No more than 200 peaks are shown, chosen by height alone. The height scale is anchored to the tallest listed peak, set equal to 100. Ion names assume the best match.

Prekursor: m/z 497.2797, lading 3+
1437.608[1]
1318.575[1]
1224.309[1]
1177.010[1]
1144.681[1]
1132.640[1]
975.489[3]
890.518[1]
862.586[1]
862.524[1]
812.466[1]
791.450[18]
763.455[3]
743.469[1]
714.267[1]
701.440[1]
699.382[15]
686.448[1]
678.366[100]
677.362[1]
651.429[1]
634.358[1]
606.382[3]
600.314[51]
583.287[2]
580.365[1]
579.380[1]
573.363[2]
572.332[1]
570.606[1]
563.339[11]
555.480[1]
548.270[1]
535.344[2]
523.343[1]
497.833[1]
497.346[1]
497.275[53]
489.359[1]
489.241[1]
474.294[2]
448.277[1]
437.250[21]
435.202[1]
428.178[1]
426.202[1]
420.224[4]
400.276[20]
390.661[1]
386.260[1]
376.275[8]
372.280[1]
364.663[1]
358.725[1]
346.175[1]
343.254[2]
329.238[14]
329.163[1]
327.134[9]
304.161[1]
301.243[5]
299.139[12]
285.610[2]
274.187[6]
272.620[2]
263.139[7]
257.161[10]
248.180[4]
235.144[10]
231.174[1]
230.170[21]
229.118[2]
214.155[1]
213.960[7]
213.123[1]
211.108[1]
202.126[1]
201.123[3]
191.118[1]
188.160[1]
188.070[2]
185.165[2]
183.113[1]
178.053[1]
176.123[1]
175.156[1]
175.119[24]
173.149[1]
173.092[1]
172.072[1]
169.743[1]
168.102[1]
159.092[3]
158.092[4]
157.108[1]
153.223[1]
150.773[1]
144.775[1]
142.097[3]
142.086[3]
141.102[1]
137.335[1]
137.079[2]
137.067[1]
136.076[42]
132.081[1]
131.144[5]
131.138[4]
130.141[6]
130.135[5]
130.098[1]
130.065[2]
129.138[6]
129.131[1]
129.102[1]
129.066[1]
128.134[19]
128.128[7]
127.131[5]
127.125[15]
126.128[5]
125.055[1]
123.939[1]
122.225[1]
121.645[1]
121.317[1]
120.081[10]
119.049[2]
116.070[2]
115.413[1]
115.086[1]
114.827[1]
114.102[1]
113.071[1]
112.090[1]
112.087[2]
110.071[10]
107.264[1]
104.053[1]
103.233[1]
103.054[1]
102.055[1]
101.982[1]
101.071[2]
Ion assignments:
678.366,b4
600.314,y4
136.076,imm Y
175.119,y1
437.250,y3
230.170,intact tag
400.276,b2
128.134,reporter ion
791.450,b5
127.125,reporter ion
699.382,y5
329.238,b1
299.139,internal YY-CO
563.339,b3
235.144,internal VY-CO
257.161,y2-NH3
327.134,internal YY
263.139,internal VY
128.128,reporter ion
274.187,y2
129.138,reporter ion
130.141,reporter ion
301.243,a1
131.144,reporter ion
126.128,reporter ion
127.131,reporter ion
130.135,reporter ion
420.224,y3-NH3
158.092,y1-NH3
131.138,reporter ion
763.455,a5
201.123,internal DL-CO
112.087,imm R-NH3
137.079,imm Y M+1
583.287,y4-NH3
535.344,a3
229.118,internal DL
426.202,internal VYY
231.174,intact tag M+1
890.518,b6
812.466,y6
129.131,reporter ion
372.280,a2
862.524,a6
202.126,internal DL-CO M+1
176.123,y1 M+1
157.108,y1-H2O
Assignment: [TMT6plex]-VAYDLVYYVR - 0.99
PTMs: a TMT 6/10/11-plex tag on the N-terminus
Error: -0.5 ppm
Backbone bonds with an ion: 9 of 9
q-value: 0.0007
Protein match: IgGFc-binding protein (FCGBP, Q9Y6R7)
Order not fixed by the main ion series: none

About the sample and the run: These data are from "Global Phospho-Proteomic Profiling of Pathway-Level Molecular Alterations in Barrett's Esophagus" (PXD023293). The sample derives from Homo sapiens. The sample: material: esophageal biopsy; multiplexed: Barrett's esophagus, paired adjacent normal and non-Barrett's control biopsies. enzyme=trypsin. Acquisition instrument: Q Exactive HF-X. Peaks come from MaxQuant's processed lists, in which most multiply charged fragments are given as 1+.